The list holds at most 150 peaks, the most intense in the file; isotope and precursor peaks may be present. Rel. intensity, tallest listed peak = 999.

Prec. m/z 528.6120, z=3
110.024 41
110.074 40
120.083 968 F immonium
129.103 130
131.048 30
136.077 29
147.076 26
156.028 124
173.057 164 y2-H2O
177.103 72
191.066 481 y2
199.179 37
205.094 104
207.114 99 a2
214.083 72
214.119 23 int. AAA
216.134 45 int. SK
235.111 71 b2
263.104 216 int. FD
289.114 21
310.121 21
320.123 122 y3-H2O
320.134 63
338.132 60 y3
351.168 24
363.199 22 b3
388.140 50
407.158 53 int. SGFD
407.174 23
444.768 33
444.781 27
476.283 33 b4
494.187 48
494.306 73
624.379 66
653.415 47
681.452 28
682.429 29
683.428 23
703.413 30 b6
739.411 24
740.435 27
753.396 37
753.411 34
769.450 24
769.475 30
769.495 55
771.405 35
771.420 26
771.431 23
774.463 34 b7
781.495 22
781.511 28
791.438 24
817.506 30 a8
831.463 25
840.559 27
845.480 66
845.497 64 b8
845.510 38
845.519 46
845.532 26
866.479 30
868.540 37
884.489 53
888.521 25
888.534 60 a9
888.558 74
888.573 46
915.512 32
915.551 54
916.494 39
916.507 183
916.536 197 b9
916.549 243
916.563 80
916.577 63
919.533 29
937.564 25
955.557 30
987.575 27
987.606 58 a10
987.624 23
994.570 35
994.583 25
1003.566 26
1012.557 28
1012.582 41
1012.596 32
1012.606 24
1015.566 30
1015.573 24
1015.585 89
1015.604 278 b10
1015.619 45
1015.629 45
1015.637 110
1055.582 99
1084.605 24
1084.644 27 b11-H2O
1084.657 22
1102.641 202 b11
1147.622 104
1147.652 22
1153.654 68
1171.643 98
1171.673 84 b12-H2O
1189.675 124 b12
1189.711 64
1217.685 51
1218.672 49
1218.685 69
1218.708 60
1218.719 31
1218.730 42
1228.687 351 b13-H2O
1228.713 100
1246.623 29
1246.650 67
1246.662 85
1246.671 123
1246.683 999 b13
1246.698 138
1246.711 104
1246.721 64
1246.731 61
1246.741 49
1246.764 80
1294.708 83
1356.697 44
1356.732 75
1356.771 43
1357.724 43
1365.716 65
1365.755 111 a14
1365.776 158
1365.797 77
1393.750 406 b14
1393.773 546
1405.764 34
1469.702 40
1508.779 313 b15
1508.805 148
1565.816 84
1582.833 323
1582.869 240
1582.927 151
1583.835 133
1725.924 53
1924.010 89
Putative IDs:
1. FSKLARAAAVSSGFDG (99%)
Modified residues: none
Elemental formula: C70H110N20O22
Monoisotopic mass: 1582.8104 Da
Error: +2.4 ppm
Share of listed intensity explained: 43%
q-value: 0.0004
Order not fixed by the main ion series: F1-S2, A5-R6

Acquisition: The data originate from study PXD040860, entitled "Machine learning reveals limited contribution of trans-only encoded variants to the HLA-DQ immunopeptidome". Taxon: Homo sapiens. Recorded for this sample: run type: fraction series; strain: IHW09090; material: HLA-homozygous B lymphoblastoid cells; medium: RPMI with 15% fetal bovine serum and sodium pyruvate; extract: HLA-DQ-bound peptides (SPVL3 antibody affinity eluate); fraction: RP-HPLC fraction 20. The experiment did not involve protease digestion of the sample. Spectrometer: TripleTOF 5600.